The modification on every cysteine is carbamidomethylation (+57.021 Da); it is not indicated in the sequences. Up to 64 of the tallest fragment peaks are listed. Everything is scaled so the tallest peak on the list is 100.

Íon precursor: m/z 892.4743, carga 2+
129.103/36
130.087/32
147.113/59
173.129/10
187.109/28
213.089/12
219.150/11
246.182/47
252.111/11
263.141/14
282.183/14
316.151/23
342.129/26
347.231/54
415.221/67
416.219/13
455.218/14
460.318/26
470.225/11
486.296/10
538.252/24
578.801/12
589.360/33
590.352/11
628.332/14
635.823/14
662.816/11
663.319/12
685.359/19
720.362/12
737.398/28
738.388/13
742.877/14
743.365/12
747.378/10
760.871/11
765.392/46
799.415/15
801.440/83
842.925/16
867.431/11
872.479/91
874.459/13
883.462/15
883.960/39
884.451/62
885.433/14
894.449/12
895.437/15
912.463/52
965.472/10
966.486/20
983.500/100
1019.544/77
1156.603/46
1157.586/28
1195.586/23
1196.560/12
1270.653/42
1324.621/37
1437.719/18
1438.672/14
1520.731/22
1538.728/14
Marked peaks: 147.113 -> y1 +K; 246.182 -> y2 +V; 347.231 -> y3 +T; 460.318 -> y4 +L; 589.360 -> y5 +E; 801.440 -> y7 +PD; 872.479 -> y8 +A; 1019.544 -> y9 +F; 1156.603 -> y10 +H; 578.801 -> y10++; 1270.653 -> y11 +N; 635.823 -> y11++; 685.359 -> y12++ +V; 742.877 -> y13++ +D; 799.415 -> y14++ +L; 842.925 -> y15++ +S; 187.109 -> b2 +VS; 415.221 -> b4 +LD; 628.332 -> b6 +VN; 765.392 -> b7 +H; 912.463 -> b8 +F; 983.500 -> b9 +A; 1195.586 -> b11 +PD; 1324.621 -> b12 +E; 662.816 -> b12++; 1437.719 -> b13 +L; 129.103 -> y1-H2O; 130.087 -> y1-NH3; 282.183 -> b3-H2O; 747.378 -> b7-H2O; 894.449 -> b8-H2O; 895.437 -> b8-NH3; 966.486 -> b9-NH3; 1520.731 -> b14-H2O; 760.871 -> b14-H2O++; 737.398 -> a7; 883.462 -> precursor-H2O++; 883.960 -> precursor-NH3++; 213.089 -> int. PD; 252.111 -> int. NH; 316.151 -> int. SLD; 342.129 -> int. PDE; 455.218 -> int. PDEL; 663.319 -> b12++ isotope
Candidates, best first: {"VSLDVNHFAPDELTVK": "99%"}
Modifications: none
Molecular formula: C80H126N20O26
Monoisotopic mass: 1782.9152 Da
Backbone bonds with an ion: 14 of 15
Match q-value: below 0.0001
Protein: Heat shock protein beta-1 (HSPB1, P04792)
Protein's organism: Homo sapiens
Order taken from the database: P10-D11

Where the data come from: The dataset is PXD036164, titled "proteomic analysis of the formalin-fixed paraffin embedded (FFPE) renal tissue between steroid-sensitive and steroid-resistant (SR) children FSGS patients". Species sampled: Homo sapiens. Sample details: material: kidney biopsy, formalin-fixed paraffin-embedded; clinical group: focal segmental glomerulosclerosis (children). Protease for the digest: trypsin. Fragment spectra were generated by HCD and measured on Q Exactive HF.